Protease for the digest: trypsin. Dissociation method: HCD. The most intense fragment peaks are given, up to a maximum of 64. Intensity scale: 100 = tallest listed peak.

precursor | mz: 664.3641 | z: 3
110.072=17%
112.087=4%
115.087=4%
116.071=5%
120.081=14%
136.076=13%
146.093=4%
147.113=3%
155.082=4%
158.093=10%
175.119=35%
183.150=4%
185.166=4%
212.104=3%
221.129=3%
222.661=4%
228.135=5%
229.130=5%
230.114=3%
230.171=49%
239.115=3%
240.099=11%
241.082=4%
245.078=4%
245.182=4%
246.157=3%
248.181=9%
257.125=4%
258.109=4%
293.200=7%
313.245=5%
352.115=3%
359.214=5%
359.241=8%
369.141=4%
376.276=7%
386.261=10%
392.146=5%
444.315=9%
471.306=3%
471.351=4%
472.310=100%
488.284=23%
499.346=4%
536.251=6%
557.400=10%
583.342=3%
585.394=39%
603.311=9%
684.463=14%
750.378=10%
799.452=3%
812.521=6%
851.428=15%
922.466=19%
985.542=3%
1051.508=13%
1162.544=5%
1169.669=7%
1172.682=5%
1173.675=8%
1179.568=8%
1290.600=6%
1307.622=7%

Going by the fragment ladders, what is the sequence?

The precursor ion (m/z 664.3641, charge 3+) has a neutral mass of 1990.070 Da.

From the C-terminus, the y series, with water plus one proton (19.018) as its origin:
y1 175.119: +156.101 = R
y2 246.157: +71.038 = A
y3 359.241: +113.084 = L/I
y4 488.284: +129.043 = E
y5 603.311: +115.027 = D
y6 750.378: +147.067 = F
y7 851.428: +101.050 = T
y8 922.466: +71.038 = A
y9 1051.508: +129.042 = E
y10 1179.568: +128.060 = Q
y11 1307.622: +128.054 = Q
Last y ion to whole peptide (MH+): 683.46 = a gap, left open

b series, N-terminal end first, starting from the mass of a proton (1.007):
b2 472.310: +471.303 = a gap that may be K(+229.16) + N (this step gives no order)
b3 585.394: +113.084 = L/I
b4 684.463: +99.069 = V
b5 812.521: +128.058 = Q

Sequence with mass gaps: {471.303}LVQQEATFDELAR. L = Leu or Ile.

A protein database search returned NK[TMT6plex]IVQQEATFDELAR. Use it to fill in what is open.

471.303 = NK[TMT6plex] (calculated 471.301)
Calculated mass 1990.069 Da; observed 1990.070 Da.

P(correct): 0.99
Marked peaks:
imm. R-NH3: 112.087
imm. F: 120.081
y(1)-NH3: 158.093
y(1): 175.119
int VQ: 228.135
y(2)-NH3: 229.130
int QE-CO: 230.114
cleaved tag: 230.171
int QE-H2O: 240.099
int DE: 245.078
y(2): 246.157
int QQ: 257.125
int QE: 258.109
b(3)^2+: 293.200
y(3): 359.241
int FDE: 392.146
a(2): 444.315
int K[TMT6plex]I: 471.351
b(2): 472.310
y(4): 488.284
a(3): 557.400
b(3): 585.394
y(5): 603.311
b(4): 684.463
y(6): 750.378
b(5): 812.521
y(7): 851.428
y(8): 922.466
y(9): 1051.508
y(10)-NH3: 1162.544
y(10): 1179.568
y(11)-NH3: 1290.600
y(11): 1307.622